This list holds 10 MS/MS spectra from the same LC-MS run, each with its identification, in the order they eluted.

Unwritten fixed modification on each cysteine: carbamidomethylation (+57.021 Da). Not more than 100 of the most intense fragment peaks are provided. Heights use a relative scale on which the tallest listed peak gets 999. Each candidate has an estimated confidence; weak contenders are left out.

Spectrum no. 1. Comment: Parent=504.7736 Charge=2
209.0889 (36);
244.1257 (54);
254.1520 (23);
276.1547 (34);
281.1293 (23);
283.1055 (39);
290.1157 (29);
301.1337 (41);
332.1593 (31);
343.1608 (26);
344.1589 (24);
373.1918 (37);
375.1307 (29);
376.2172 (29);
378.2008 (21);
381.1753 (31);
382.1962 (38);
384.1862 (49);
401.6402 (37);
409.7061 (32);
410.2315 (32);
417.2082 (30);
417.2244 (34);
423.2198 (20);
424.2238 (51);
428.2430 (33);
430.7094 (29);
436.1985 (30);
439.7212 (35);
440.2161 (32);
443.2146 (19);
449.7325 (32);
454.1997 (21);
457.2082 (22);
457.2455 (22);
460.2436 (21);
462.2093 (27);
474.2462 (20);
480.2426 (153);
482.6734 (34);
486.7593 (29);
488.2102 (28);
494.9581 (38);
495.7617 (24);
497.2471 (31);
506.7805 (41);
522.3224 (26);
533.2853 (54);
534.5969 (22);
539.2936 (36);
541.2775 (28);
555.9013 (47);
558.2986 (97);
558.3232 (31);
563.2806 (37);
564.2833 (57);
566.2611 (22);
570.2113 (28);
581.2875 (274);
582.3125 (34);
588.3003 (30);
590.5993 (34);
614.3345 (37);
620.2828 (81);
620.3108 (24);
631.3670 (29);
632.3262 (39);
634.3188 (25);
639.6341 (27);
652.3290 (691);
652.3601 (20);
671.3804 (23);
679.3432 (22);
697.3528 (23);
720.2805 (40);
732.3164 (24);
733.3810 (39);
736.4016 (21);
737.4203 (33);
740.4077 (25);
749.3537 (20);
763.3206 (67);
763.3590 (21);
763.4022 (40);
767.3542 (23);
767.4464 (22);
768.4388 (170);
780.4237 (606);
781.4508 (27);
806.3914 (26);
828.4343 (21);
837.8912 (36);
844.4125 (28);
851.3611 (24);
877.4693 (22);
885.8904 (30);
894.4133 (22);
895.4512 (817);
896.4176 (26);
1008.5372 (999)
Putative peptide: IDKATGFEK (prob. 0.99)
Elemental formula: C45H73N11O15
Stretches of unproven order: E8-K9
Fragment matches: 276.1547 is y(2), 423.2198 is y(3), 480.2426 is y(4), 581.2875 is y(5), 652.3290 is y(6), 780.4237 is y(7), 895.4512 is y(8), 428.2430 is b(4), 733.3810 is b(7), 563.2806 is y(5)-H2O, 634.3188 is y(6)-H2O, 763.4022 is y(7)-NH3, 382.1962 is y(7)-NH3++, 439.7212 is y(8)-NH3++, 410.2315 is b(4)-H2O, 844.4125 is b(8)-H2O, 495.7617 is precursor-H2O++, 1008.5372 is precursor, 244.1257 is DK internal

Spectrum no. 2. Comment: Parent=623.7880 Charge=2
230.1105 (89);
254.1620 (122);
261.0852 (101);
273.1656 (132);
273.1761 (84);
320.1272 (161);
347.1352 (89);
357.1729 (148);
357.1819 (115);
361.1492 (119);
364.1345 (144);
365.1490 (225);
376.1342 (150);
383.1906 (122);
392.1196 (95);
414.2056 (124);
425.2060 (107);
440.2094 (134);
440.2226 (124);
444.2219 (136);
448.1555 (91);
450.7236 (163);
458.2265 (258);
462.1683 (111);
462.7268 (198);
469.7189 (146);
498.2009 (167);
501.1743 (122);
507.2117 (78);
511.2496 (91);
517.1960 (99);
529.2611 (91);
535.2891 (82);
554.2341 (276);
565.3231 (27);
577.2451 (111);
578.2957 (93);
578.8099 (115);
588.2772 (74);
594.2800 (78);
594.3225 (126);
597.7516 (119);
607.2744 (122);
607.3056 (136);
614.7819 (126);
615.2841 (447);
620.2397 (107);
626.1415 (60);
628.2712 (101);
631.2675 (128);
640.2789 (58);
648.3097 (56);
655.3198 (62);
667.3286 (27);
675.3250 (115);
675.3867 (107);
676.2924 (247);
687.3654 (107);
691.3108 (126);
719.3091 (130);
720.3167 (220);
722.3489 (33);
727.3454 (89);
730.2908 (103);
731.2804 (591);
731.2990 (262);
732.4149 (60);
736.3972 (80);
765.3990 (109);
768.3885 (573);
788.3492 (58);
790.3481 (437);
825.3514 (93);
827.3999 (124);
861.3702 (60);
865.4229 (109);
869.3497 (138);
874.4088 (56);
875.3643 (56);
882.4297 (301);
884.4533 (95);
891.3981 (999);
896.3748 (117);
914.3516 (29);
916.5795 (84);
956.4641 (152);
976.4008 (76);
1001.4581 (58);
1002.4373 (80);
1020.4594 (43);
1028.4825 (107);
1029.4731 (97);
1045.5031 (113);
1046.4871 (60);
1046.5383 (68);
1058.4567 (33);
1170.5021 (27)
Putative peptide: SNYNTLEYSR (prob. 0.99)
Elemental formula: C53H79N15O20
Stretches of unproven order: S1-N2, L6-E7, Y8-R10
Fragment matches: 425.2060 is y(3), 667.3286 is y(5), 768.3885 is y(6), 882.4297 is y(7), 1045.5031 is y(8), 365.1490 is b(3), 1028.4825 is y(8)-NH3, 347.1352 is b(3)-H2O, 462.1683 is b(4)-NH3, 676.2924 is b(6)-NH3, 614.7819 is precursor-H2O++, 615.2841 is precursor-NH3++
Apparently also in the isolation window: DLQTAM(ox)QGDPR (2+, m/z 624.29): 444.2219 is y(4), 458.2265 is b(4), 529.2611 is b(5), 719.3091 is y(6), 790.3481 is y(7), 861.3702 is b(8), 891.3981 is y(8), 976.4008 is b(9)

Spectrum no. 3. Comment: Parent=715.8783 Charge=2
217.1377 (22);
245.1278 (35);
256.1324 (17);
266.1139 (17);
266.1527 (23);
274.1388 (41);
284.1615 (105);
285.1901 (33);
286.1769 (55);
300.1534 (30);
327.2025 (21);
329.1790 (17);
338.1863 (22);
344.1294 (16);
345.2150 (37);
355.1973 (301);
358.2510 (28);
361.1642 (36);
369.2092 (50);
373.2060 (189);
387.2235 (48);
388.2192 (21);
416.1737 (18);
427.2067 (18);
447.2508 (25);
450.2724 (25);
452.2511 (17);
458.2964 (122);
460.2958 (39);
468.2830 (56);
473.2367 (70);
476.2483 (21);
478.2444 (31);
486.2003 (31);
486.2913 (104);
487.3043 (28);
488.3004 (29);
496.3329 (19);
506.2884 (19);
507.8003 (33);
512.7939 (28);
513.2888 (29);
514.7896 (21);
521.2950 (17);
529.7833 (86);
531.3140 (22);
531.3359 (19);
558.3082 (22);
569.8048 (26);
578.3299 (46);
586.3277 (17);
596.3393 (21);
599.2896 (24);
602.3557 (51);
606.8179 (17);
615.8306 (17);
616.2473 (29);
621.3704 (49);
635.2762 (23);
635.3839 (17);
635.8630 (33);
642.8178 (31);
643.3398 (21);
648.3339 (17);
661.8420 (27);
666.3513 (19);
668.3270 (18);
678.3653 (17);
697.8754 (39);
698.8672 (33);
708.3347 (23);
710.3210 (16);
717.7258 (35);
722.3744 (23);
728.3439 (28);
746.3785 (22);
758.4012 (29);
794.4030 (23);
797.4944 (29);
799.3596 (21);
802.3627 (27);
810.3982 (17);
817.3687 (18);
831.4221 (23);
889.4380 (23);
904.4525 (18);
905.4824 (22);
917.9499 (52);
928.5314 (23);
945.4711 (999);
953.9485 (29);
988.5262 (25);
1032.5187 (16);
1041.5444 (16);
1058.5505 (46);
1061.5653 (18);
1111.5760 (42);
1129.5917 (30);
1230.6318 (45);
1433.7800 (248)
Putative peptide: VTTAIPMDAALEAK (prob. 0.99)
Elemental formula: C62H107N15O21S
Stretches of unproven order: P6-D8, A10-K14
Fragment matches: 531.3140 is y(5), 602.3557 is y(6), 945.4711 is y(9), 473.2367 is y(9)++, 1058.5505 is y(10), 529.7833 is y(10)++, 1129.5917 is y(11), 1230.6318 is y(12), 615.8306 is y(12)++, 666.3513 is y(13)++, 373.2060 is b(4), 486.2913 is b(5), 329.1790 is y(3)-H2O, 1041.5444 is y(10)-NH3, 1111.5760 is y(11)-H2O, 606.8179 is y(12)-H2O++, 284.1615 is b(3)-H2O, 355.1973 is b(4)-H2O, 468.2830 is b(5)-H2O, 345.2150 is a(4), 458.2964 is a(5), 274.1388 is TTA internal, 286.1769 is TAI internal, 344.1294 is PMD internal, 387.2235 is TTAI internal, 486.2003 is PMDAA internal, 599.2896 is PMDAAL internal

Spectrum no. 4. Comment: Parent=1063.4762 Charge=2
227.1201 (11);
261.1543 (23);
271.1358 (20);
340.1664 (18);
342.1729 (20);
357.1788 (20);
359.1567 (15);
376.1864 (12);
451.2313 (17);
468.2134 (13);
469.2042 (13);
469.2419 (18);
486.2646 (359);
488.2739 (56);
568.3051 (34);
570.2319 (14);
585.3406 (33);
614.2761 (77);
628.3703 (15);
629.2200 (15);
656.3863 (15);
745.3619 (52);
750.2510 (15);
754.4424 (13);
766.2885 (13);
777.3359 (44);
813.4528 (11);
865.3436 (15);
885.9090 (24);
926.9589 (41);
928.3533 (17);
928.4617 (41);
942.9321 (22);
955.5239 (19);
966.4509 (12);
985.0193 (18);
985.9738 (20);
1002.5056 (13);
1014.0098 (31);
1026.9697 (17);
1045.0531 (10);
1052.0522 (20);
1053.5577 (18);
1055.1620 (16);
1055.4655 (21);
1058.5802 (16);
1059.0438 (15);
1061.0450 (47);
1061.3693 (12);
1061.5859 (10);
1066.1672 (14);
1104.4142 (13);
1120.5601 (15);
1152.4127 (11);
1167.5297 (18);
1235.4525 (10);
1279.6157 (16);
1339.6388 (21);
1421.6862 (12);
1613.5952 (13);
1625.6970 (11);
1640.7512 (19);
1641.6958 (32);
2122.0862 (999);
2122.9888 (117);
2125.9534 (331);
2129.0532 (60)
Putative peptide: EDLQQYNDDFLCVPQNK (prob. 0.99)
Elemental formula: C91H136N24O33S
Stretches of unproven order: E1-Q4, N7-L11, P14-Q15, N16-K17
Fragment matches: 261.1543 is y(2), 486.2646 is y(4), 585.3406 is y(5), 745.3619 is y(6), 1640.7512 is y(13), 614.2761 is b(5), 777.3359 is b(6), 469.2419 is y(4)-NH3, 568.3051 is y(5)-NH3, 468.2134 is b(4)-H2O, 1104.4142 is b(9)-NH3, 2125.9534 is precursor, 376.1864 is DFL internal

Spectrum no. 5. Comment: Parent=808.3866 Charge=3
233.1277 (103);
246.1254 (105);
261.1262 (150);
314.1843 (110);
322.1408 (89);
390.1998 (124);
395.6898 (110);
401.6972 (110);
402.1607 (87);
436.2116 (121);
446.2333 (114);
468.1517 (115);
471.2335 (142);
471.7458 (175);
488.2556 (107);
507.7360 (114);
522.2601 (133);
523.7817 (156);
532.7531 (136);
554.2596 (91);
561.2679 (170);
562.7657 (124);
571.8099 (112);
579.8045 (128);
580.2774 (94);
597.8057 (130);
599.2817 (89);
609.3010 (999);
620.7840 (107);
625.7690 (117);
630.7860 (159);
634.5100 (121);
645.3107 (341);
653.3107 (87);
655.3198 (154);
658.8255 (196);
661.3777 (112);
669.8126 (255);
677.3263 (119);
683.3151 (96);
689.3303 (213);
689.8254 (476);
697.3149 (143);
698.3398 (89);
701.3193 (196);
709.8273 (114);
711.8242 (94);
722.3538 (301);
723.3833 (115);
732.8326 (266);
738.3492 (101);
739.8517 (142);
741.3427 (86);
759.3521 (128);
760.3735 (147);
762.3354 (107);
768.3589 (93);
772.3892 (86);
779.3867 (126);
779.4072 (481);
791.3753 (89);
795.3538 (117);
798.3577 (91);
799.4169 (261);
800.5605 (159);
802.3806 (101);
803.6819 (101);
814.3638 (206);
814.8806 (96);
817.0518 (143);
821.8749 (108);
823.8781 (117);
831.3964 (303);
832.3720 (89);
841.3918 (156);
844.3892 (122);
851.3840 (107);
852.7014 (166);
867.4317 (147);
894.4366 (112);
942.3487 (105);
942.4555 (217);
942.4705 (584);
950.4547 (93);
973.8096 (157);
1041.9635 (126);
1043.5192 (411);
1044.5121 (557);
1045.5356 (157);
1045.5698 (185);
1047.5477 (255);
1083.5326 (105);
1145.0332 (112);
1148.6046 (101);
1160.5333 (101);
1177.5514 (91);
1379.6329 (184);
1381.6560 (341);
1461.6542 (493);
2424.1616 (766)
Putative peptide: MEKPNTTFASCLTYGLYNQGK (prob. 0.90)
Elemental formula: C106H163N27O34S2
Stretches of unproven order: M1-T6, F8-S10, C11-L12, N18-K21
Fragment matches: 446.2333 is y(4), 609.3010 is y(5), 779.4072 is y(7), 390.1998 is y(7)++, 942.4705 is y(8), 471.7458 is y(8)++, 1043.5192 is y(9), 522.2601 is y(9)++, 658.8255 is y(11)++, 701.3193 is b(6), 802.3806 is b(7), 401.6972 is b(7)++, 554.2596 is b(10)++, 741.3427 is b(13)++, 851.3840 is b(15)++, 314.1843 is y(3)-H2O, 683.3151 is b(6)-H2O, 625.7690 is b(11)-NH3++, 732.8326 is b(13)-NH3++, 814.3638 is b(14)-NH3++, 322.1408 is TYG internal, 561.2679 is PNTTF internal

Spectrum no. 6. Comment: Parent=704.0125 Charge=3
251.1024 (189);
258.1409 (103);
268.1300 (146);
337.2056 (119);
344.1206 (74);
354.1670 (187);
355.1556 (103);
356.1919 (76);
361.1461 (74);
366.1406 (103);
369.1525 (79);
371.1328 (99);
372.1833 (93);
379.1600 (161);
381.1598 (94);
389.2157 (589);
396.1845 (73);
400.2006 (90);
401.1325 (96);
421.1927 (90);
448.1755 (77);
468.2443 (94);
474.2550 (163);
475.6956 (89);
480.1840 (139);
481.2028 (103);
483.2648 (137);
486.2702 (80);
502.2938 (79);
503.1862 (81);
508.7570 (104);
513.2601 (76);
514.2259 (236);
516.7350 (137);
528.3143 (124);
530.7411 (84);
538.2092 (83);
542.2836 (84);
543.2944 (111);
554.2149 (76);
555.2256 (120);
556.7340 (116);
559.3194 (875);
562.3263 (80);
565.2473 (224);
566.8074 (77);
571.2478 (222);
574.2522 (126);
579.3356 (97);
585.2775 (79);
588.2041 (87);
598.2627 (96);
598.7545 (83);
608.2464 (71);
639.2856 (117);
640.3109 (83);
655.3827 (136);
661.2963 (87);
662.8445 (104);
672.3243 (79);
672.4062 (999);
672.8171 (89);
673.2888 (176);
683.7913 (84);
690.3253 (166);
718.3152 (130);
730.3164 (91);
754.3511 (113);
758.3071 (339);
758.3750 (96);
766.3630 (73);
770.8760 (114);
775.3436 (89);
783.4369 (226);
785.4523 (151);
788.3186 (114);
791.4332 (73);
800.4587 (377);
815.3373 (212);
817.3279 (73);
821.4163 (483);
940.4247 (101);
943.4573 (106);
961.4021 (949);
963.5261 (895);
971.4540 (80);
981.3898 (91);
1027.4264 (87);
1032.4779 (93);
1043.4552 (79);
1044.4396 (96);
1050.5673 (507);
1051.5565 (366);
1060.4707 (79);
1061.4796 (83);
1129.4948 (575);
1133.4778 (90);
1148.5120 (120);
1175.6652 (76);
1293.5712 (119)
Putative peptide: LGDNNGFGGEVSYQLGLNQK (prob. 0.99)
Elemental formula: C91H140N26O32
Stretches of unproven order: L1-N5, G9-E10, N18-K20
Fragment matches: 389.2157 is y(3), 502.2938 is y(4), 559.3194 is y(5), 672.4062 is y(6), 800.4587 is y(7), 963.5261 is y(8), 1050.5673 is y(9), 514.2259 is b(5), 571.2478 is b(6), 718.3152 is b(7), 775.3436 is b(8), 961.4021 is b(10), 1060.4707 is b(11), 372.1833 is y(3)-NH3, 655.3827 is y(6)-NH3, 783.4369 is y(7)-NH3, 566.8074 is y(10)-NH3++, 268.1300 is b(3)-H2O, 554.2149 is b(6)-NH3, 758.3071 is b(8)-NH3, 815.3373 is b(9)-NH3, 1043.4552 is b(11)-NH3, 1129.4948 is b(12)-H2O, 258.1409 is a(3), 690.3253 is a(7), 1032.4779 is a(11), 251.1024 is SY internal, 344.1206 is DNN internal, 356.1919 is LNQ internal, 379.1600 is SYQ internal, 1061.4796 is b(11) isotope

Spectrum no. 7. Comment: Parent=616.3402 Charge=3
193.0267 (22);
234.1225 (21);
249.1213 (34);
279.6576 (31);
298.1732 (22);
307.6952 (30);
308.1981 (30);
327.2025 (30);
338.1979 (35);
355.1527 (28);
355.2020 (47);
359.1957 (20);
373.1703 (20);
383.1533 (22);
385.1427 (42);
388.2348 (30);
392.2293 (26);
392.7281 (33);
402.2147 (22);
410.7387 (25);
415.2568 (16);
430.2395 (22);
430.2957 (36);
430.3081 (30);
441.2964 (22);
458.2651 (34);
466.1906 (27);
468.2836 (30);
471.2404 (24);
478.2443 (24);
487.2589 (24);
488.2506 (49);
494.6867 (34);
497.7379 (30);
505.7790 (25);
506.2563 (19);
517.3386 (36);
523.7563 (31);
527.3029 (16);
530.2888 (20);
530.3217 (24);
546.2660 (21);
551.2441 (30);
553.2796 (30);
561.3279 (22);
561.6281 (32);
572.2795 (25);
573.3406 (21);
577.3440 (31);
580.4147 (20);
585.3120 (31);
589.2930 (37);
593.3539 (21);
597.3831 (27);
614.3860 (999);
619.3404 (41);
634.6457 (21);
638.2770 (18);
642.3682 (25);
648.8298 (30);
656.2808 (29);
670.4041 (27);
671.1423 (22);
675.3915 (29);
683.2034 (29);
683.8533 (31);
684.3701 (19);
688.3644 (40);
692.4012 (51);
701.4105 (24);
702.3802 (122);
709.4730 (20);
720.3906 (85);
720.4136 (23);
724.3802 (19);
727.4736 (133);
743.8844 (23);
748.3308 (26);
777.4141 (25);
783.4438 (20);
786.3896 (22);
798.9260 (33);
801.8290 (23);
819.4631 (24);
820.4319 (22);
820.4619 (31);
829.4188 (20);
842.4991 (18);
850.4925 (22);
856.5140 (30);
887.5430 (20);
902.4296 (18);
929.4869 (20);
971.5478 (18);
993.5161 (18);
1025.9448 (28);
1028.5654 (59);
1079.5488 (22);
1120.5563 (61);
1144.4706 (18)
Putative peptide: EKFTITVGDELPSGILK (prob. 0.99)
Elemental formula: C84H139N19O27
Stretches of unproven order: E1-T4, G14-K17
Fragment matches: 430.3081 is y(4), 517.3386 is y(5), 614.3860 is y(6), 307.6952 is y(6)++, 727.4736 is y(7), 856.5140 is y(8), 971.5478 is y(9), 1028.5654 is y(10), 506.2563 is b(4), 619.3404 is b(5), 720.3906 is b(6), 819.4631 is b(7), 1120.5563 is b(10), 709.4730 is y(7)-H2O, 505.7790 is y(10)-H2O++, 850.4925 is y(16)-H2O++, 488.2506 is b(4)-H2O, 702.3802 is b(6)-H2O, 430.2395 is b(8)-NH3++, 487.2589 is b(9)-H2O++, 692.4012 is a(6), 373.1703 is TVGD internal, 415.2568 is TITV internal, 468.2836 is PSGIL internal

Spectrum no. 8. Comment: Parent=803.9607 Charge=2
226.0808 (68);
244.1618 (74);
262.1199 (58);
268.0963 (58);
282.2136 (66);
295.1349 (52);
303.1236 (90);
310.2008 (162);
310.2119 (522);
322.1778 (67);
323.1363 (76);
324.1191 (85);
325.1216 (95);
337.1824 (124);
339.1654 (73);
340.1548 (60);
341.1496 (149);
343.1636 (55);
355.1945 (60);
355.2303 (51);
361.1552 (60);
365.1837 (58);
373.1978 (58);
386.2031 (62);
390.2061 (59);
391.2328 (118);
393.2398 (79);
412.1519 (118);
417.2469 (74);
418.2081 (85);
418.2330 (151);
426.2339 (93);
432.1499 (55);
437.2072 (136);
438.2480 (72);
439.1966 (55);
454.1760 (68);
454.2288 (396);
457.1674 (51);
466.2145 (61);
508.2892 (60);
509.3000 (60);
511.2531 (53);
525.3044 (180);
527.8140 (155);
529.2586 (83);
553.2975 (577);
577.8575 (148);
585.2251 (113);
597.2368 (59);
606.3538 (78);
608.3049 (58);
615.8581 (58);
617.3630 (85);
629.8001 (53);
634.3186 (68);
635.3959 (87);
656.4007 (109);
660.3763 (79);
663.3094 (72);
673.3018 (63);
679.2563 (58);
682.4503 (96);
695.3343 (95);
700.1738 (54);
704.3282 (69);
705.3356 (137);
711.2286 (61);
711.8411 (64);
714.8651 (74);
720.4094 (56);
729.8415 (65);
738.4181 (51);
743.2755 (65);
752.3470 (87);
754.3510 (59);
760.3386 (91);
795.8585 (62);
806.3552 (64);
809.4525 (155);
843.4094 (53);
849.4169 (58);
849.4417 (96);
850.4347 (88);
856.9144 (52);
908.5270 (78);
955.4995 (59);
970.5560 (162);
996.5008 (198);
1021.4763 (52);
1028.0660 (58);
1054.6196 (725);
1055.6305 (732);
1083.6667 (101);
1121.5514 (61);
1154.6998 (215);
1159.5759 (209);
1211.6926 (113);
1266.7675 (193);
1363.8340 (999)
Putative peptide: NEPLVPGAVLLSGNVK (prob. 0.90)
Elemental formula: C72H123N19O22
Stretches of unproven order: N1-E2, P6-L10, L11-S12, G13-K16
Fragment matches: 417.2469 is y(4), 617.3630 is y(6), 1054.6196 is y(11), 527.8140 is y(11)++, 1266.7675 is y(13), 1363.8340 is y(14), 341.1496 is b(3), 454.2288 is b(4), 553.2975 is b(5), 738.4181 is y(15)-NH3++, 226.0808 is b(2)-H2O, 323.1363 is b(3)-H2O, 324.1191 is b(3)-NH3, 437.2072 is b(4)-NH3, 426.2339 is a(4), 525.3044 is a(5), 310.2119 is PLV internal, 1055.6305 is y(11) isotope

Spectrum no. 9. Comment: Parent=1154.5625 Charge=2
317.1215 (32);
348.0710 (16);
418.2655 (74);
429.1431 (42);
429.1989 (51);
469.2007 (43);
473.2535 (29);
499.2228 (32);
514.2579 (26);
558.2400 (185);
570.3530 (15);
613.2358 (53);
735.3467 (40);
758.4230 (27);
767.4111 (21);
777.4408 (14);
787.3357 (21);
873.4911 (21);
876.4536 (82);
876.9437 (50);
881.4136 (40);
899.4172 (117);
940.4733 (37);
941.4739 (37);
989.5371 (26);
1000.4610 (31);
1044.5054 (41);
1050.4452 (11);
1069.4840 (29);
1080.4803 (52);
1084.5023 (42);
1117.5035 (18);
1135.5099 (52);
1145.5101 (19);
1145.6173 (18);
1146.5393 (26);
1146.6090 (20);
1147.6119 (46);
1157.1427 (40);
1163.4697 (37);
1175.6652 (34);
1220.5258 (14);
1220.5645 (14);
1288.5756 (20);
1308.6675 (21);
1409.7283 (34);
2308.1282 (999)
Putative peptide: AEDIEPMITYGTNPGMGIGITK (prob. 0.90)
Elemental formula: C100H162N24O34S2
Stretches of unproven order: A1-I4, P6-I8, T12-N13, P14-I18, G19-K22
Fragment matches: 418.2655 is y(4), 873.4911 is y(9), 1145.6173 is y(12), 1308.6675 is y(13), 1409.7283 is y(14), 940.4733 is y(18)++, 429.1989 is b(4), 558.2400 is b(5), 899.4172 is b(8), 1000.4610 is b(9), 1220.5645 is b(11), 570.3530 is y(6)-H2O, 758.4230 is y(8)-H2O, 881.4136 is b(8)-H2O, 1145.5101 is b(10)-H2O, 2308.1282 is precursor

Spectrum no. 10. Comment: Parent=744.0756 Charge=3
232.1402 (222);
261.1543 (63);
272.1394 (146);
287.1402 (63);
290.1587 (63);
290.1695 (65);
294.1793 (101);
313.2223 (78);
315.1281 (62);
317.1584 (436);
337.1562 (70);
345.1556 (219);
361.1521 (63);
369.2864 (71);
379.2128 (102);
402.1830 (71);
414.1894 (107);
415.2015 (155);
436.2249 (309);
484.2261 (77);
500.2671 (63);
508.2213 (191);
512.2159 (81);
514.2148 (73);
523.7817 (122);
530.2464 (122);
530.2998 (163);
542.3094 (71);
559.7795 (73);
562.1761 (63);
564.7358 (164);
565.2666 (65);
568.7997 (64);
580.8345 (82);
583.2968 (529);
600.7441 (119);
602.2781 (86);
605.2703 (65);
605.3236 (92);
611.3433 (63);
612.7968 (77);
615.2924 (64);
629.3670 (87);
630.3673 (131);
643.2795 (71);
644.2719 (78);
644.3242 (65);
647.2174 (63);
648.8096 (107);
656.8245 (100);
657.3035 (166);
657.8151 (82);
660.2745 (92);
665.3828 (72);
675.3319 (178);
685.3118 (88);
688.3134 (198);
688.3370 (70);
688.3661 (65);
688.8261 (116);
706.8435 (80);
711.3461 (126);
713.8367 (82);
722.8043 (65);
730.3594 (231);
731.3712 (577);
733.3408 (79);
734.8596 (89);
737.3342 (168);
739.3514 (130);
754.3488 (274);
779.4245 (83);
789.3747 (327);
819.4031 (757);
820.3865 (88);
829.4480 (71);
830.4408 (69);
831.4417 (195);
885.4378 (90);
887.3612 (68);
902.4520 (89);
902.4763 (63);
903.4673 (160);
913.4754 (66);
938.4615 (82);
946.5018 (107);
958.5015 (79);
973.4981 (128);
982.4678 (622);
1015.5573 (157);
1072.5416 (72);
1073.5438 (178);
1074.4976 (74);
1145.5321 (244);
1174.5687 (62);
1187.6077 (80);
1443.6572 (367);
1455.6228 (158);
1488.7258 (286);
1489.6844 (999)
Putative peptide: LLINHPEIEVVAINDIADNK (prob. 0.90)
Elemental formula: C99H164N26O32
Stretches of unproven order: L1-E9, D15-D18, N19-K20
Fragment matches: 261.1543 is y(2), 675.3319 is y(6), 789.3747 is y(7), 902.4520 is y(8), 973.4981 is y(9), 530.2998 is b(9)++, 629.3670 is b(11)++, 272.1394 is y(5)-NH3++, 885.4378 is y(8)-NH3

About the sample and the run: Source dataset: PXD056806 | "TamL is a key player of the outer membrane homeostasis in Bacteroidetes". The analysed material came from Flavobacterium johnsoniae. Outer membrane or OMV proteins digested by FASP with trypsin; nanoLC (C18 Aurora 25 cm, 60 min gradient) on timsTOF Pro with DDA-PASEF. The digesting enzyme was trypsin. The instrument was timsTOF Pro.